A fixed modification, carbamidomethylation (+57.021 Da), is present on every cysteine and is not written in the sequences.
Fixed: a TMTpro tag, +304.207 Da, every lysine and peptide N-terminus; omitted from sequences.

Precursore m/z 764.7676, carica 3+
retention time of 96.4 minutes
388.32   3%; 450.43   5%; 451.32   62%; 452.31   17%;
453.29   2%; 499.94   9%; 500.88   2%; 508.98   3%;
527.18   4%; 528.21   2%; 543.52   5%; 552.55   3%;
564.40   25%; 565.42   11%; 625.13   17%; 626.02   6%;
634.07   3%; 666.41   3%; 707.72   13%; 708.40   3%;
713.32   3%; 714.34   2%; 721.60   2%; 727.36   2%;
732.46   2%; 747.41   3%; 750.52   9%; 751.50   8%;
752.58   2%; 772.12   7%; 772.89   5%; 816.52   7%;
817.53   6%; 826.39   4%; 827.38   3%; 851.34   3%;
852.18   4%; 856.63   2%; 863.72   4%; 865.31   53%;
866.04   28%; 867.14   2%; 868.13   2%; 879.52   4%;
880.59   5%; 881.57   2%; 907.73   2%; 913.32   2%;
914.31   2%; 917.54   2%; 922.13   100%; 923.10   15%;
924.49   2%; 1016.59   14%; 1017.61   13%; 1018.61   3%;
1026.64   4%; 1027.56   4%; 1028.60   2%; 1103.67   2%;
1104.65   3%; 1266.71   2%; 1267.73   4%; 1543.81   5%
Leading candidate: LNAGGVTVSYFEWLK (confidence 99%)
Formula: C96[13C]14H168N20[15N]4O28
Theoretical neutral mass: 2291.2811 Da
Intensity explained: 49%
Cleavages seen: 9 of 14
Peptide ends: one end was not made by the enzyme
Residues the ladder does not order: L1-V6
Ions assigned:
m/z 450.43: b7-H2O 2+
m/z 451.32: y1
m/z 452.31: y1 iso1
m/z 499.94: b8-H2O 2+
m/z 508.98: b8 2+
m/z 552.55: b9 2+
m/z 564.40: y2
m/z 565.42: y2 iso1
m/z 625.13: b10-H2O 2+
m/z 634.07: b10 2+
m/z 707.72: b11 2+
m/z 750.52: y3
m/z 772.12: b12 2+
m/z 816.52: b6
m/z 865.31: b13 2+
m/z 879.52: y4
m/z 917.54: b7
m/z 1016.59: b8
m/z 1026.64: y5
m/z 1103.67: b9
m/z 1266.71: b10

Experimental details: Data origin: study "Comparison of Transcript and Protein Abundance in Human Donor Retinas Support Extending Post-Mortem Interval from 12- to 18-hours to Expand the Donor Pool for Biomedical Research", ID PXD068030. The sample was sourced from Homo sapiens. Proteolysis was carried out with trypsin. Which instrument and fragmentation? Orbitrap Eclipse and CID. Low-resolution MS/MS; allow 0.5 m/z on fragment masses.